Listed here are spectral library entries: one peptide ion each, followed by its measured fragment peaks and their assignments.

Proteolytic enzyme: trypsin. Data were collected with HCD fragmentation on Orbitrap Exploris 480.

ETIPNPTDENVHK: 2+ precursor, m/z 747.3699
(103.010 7)
(110.072 13) imm. H
(120.081 10)
(129.103 24) y1-H2O
(147.114 11) y1
(167.082 7)
(184.108 13) internal-PN-CO
(191.119 7)
(212.104 76) internal-PN
(213.086 27) b2-H2O
(231.100 21) b2
(244.170 7)
(284.178 9)
(290.152 7)
(301.130 8)
(326.172 17) b3-H2O
(345.632 6)
(365.926 6)
(416.256 8)
(470.233 25) y8 2+
(497.286 6) y4
(520.245 9)
(527.254 10) y9 2+
(567.268 11) y10-NH3 2+
(575.783 88) y10 2+
(632.324 16) y11 2+
(738.352 9)
(741.370 8)
(793.346 11)
(828.103 7)
(921.437 10)
(939.459 100) y8
(1004.441 10)
(1053.499 18) y9
(1054.486 9)
(1064.469 14)
(1071.501 8)
(1121.599 7)
(1150.558 86) y10
How sure: very high